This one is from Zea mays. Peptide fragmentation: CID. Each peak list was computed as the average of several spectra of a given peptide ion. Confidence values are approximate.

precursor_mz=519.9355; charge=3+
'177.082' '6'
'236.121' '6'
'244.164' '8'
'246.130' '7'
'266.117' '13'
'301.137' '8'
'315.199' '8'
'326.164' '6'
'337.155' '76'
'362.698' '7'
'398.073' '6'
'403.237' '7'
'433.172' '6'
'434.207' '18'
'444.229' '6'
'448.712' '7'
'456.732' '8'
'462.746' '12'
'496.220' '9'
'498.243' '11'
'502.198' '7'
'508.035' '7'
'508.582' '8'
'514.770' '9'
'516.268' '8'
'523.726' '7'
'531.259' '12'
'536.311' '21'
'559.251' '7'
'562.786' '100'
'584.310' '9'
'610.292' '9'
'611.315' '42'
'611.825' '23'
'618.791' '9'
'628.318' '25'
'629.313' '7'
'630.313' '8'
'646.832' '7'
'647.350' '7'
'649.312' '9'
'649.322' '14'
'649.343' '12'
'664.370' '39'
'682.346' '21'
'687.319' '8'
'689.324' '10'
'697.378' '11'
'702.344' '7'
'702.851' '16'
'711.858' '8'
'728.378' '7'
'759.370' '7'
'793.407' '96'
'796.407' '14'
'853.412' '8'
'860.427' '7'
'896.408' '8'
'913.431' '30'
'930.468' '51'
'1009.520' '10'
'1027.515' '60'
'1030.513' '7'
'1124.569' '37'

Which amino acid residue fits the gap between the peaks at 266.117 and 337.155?
Observed 71.038, residue mass 71.037, matched to alanine (A).

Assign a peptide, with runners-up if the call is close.
HQAPPPHEQTLFR
Posterior probability: 99%

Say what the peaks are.
266.117 b2, 337.155 b3, 434.207 b4, 456.732 y7-H2O^2, 531.259 b5, 536.311 y4, 562.786 y9^2, 610.292 b6-H2O, 611.315 y10^2, 611.825 y10^2 M+1, 618.791 b11^2, 628.318 b6, 629.313 b6 M+1, 646.832 y11^2, 647.350 y5-NH3, 664.370 y5, 702.344 y12-NH3^2, 793.407 y6, 913.431 y7-NH3, 930.468 y7, 1009.520 y8-H2O, 1027.515 y8, 1124.569 y9